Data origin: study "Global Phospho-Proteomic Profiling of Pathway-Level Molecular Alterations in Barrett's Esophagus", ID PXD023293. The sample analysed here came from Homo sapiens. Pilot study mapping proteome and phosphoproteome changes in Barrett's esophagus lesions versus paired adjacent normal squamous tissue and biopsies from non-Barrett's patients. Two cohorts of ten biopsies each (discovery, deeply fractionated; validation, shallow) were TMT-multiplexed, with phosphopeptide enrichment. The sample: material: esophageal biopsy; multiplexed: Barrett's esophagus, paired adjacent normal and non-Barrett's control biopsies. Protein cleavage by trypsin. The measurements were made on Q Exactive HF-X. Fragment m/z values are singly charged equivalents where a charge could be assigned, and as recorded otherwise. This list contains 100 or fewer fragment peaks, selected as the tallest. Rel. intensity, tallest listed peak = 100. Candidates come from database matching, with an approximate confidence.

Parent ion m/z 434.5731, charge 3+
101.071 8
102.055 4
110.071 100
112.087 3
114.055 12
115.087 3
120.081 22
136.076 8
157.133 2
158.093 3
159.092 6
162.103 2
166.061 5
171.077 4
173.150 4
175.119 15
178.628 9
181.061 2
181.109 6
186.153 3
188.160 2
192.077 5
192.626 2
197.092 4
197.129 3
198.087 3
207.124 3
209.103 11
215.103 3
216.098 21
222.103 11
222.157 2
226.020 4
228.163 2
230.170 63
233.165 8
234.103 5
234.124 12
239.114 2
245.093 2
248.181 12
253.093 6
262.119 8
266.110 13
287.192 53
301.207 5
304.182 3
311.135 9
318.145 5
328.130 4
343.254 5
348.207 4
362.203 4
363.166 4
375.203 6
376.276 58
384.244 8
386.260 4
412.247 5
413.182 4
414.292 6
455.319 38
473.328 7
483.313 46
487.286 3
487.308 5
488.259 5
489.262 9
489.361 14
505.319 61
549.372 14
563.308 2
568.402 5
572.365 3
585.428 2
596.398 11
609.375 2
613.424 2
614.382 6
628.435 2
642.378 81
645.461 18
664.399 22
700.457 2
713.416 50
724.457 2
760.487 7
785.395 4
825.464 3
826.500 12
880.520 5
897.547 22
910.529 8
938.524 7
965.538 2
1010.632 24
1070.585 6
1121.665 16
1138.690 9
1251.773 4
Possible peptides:
* [Acetyl]-ATNFLAHEK[TMT6plex] - confident, 99%
From protein: Elongation factor 1-delta (EEF1D, P29692); Residues: 2-10; Measured neutral mass: 1300.697 Da; Order taken from the database: none
Fragment matches: [(102.055, "imm E"), (110.071, "imm H"), (114.055, "b1"), (120.081, "imm F"), (197.092, "b2-H2O"), (215.103, "b2"), (230.170, "intact tag"), (311.135, "b3-H2O"), (348.207, "y4-H2O++"), (363.166, "TNF internal"), (375.203, "NFL internal"), (376.276, "y1"), (487.286, "y6++"), (487.308, "y2-H2O"), (505.319, "y2"), (642.378, "y3"), (713.416, "y4"), (826.500, "y5"), (1070.585, "y7-NH3")]